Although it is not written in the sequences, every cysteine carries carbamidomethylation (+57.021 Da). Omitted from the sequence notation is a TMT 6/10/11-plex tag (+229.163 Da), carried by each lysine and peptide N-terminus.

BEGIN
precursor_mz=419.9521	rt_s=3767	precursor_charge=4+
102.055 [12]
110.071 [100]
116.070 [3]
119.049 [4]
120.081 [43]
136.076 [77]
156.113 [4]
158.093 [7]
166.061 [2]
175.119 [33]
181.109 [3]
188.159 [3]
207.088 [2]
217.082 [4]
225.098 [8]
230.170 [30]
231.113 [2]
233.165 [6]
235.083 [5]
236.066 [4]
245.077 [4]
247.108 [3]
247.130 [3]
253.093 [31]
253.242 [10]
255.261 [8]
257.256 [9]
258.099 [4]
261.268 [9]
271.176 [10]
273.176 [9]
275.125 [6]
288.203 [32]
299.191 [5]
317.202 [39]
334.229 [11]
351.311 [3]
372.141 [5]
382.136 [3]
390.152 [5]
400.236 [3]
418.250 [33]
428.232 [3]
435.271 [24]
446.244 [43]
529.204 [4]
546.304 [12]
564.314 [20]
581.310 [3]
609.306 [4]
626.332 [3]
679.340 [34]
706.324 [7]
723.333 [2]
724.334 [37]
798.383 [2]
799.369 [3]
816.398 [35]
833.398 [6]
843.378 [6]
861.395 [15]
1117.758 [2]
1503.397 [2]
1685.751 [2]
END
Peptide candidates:
- SEYDHHDEFLR [99%]
Mass error: -0.0 ppm
Cleavages seen: 10 of 10
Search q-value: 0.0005
Source protein: Uncharacterized protein (MGAL_10B084806, A0A8B6GUZ7)
Residues: 81-91
Order not fixed by the main ion series: none
Annotated peaks:
  102.055 imm E
  110.071 imm H
  120.081 imm F
  136.076 imm Y
  158.093 y1-NH3
  175.119 y1
  217.082 internal DE-CO
  225.098 internal DH-CO
  230.170 tag ion
  245.077 internal DE
  247.130 internal HH-CO
  253.093 internal DH
  271.176 y2-NH3
  275.125 internal HH
  288.203 y2
  317.202 b1
  382.136 internal HDE
  390.152 internal DHH
  418.250 a2
  428.232 b2-H2O
  435.271 y3
  446.244 b2
  529.204 internal HDEF
  546.304 y4-H2O
  564.314 y4
  581.310 a3
  609.306 b3
  679.340 y5
  706.324 b4-H2O
  724.334 b4
  798.383 y6-H2O
  799.369 y6-NH3
  816.398 y6
  833.398 a5
  843.378 b5-H2O
  861.395 b5

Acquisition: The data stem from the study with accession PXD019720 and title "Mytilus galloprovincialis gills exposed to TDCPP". Sample source (organism): Mytilus galloprovincialis. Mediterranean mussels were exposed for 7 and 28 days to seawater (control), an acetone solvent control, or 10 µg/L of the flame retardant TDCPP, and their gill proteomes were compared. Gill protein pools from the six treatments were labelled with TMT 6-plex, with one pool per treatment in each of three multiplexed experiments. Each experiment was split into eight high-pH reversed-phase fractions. Conditions of this sample: run type: fraction series; material: gills; mixed conditions: control, solvent control (acetone) and TDCPP 10 µg/L at 7 and 28 days; extract: high pH reversed-phase peptide fraction; fraction: fraction 3. Digested with trypsin. Analysis was carried out on LTQ Orbitrap Elite.